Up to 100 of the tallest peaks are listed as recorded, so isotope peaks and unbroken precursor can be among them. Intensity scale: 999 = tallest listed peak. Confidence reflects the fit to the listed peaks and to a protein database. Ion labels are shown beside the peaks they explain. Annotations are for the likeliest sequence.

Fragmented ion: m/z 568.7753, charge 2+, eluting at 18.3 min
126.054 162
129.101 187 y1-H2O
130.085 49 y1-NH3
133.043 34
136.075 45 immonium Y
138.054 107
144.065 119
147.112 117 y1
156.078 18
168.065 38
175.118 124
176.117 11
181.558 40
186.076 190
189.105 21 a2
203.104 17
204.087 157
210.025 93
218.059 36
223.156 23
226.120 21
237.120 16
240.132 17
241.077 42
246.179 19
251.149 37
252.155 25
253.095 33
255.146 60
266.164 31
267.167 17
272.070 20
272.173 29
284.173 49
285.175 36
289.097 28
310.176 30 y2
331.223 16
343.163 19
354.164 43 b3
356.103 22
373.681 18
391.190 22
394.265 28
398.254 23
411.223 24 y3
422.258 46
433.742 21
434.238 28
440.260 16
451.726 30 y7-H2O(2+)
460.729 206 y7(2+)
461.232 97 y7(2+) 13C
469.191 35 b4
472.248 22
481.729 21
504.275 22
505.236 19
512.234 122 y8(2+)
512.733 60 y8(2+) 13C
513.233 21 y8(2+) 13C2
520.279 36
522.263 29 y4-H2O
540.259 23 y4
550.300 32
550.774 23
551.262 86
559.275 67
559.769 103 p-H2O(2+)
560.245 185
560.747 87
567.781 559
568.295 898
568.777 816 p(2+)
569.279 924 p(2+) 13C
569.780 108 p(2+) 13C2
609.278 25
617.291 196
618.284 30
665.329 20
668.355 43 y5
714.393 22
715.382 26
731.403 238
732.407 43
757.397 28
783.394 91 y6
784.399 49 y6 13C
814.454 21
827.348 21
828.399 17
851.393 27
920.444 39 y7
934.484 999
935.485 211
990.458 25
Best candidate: LCHDKETYK (prob. 0.99)
Chemical formula: C49H77N13O16S; Theoretical neutral mass: 1135.5332 Da; Backbone bonds with an ion: 8 of 8; Neutral mass: 1135.536 Da; Stretches of unproven order: none

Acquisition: Species sampled: Homo sapiens. The digestion used trypsin. The mass spectrometer used was Orbitrap Eclipse, with HCD as the fragmentation method.